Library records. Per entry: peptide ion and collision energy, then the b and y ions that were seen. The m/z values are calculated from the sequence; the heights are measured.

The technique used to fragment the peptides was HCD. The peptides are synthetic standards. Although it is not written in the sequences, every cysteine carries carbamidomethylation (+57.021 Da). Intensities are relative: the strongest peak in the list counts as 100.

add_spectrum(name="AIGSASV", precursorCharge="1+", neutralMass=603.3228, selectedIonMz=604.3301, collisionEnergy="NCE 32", mz_array=np.array([118.086, 185.128, 205.118, 242.150, 276.155, 329.182, 400.219, 420.209, 487.251, 533.293]), intensity_array=np.array([8, 79, 100, 49, 22, 46, 21, 23, 11, 10]), annotation=["y1", "b2", "y2", "b3", "y3", "b4", "b5", "y5", "b6", "y6"])

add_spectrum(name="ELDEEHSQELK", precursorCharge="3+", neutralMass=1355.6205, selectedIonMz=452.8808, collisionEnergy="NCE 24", mz_array=np.array([147.113, 260.197, 371.198, 435.719, 500.241, 557.754, 604.330, 614.296, 741.389, 968.396]), intensity_array=np.array([2, 6, 5, 16, 19, 100, 4, 4, 2, 2]), annotation=["y1", "y2", "y6^2", "y7^2", "y8^2", "y9^2", "y5", "y10^2", "y6", "b8"])

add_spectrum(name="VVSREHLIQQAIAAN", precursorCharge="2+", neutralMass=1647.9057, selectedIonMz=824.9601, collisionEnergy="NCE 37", mz_array=np.array([133.061, 199.144, 204.098, 275.135, 411.235, 442.277, 467.777, 531.806, 571.320, 587.315, 595.836, 631.354, 687.896, 708.379, 821.463, 934.547, 1062.605, 1190.664, 1261.701, 1374.785]), intensity_array=np.array([23, 10, 11, 5, 56, 4, 30, 74, 7, 15, 100, 60, 2, 38, 48, 58, 26, 7, 7, 3]), annotation=["y1", "b2", "y2", "y3", "b7^2", "b4", "b8^2", "b9^2", "b5", "y6", "b10^2", "b11^2", "b12^2", "b6", "b7", "b8", "b9", "b10", "b11", "b12"])